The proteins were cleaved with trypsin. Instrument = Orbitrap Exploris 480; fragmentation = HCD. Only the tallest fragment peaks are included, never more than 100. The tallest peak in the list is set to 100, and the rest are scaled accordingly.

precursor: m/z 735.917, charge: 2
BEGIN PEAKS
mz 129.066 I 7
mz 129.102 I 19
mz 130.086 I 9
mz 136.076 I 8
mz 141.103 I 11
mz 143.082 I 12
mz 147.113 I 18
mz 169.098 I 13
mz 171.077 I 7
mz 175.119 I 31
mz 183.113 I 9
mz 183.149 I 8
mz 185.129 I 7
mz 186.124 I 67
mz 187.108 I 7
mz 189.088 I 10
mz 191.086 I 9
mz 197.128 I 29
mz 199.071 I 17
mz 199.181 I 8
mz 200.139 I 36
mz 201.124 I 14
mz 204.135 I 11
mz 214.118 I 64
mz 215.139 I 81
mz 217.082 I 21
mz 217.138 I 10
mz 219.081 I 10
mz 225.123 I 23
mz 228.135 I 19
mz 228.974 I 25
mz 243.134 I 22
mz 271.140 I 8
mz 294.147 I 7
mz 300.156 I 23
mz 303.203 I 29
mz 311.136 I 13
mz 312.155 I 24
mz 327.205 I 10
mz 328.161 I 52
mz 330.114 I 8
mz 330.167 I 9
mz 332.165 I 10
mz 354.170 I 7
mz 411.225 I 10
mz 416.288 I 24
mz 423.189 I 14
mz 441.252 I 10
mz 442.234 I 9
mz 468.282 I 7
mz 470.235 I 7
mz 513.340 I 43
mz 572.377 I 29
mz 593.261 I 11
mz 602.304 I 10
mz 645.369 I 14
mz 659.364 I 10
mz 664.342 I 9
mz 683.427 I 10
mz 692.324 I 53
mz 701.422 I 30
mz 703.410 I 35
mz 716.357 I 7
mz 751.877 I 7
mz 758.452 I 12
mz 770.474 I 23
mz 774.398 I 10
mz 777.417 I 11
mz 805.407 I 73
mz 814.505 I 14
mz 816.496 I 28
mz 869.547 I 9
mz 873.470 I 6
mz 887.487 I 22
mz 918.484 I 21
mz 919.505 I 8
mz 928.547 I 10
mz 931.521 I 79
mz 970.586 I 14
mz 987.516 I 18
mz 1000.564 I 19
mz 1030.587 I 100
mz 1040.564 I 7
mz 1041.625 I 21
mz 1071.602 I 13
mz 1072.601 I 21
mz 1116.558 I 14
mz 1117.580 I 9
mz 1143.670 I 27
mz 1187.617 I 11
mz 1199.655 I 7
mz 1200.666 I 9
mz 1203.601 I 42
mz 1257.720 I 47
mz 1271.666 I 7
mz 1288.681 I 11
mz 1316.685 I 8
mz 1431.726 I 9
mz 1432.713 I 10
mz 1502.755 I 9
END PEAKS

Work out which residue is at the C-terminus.
Arginine, symbol R.

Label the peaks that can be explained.
175.119 is y1 | 186.124 is a2 | 214.118 is b2 | 311.136 is b3-NH3 | 327.205 is internal VNI | 328.161 is b3 | 703.410 is y6 | 816.496 is y7 | 931.521 is y8 | 1030.587 is y9 | 1143.670 is y10 | 1257.720 is y11

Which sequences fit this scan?
NVNIVDISQTVLR (0.99)
Apparently also in the isolation window: KGDEYVIITDGSNLEGVLGVK/3 at m/z 736.06, with 147.113 is y1 | 303.203 is y3 | 416.288 is y4 | 572.377 is y6 | 593.261 is b5 | 692.324 is b6 | 701.422 is y7 | 805.407 is b7 | 814.505 is y8 | 928.547 is y9 | 1072.601 is y11 | 1288.681 is y13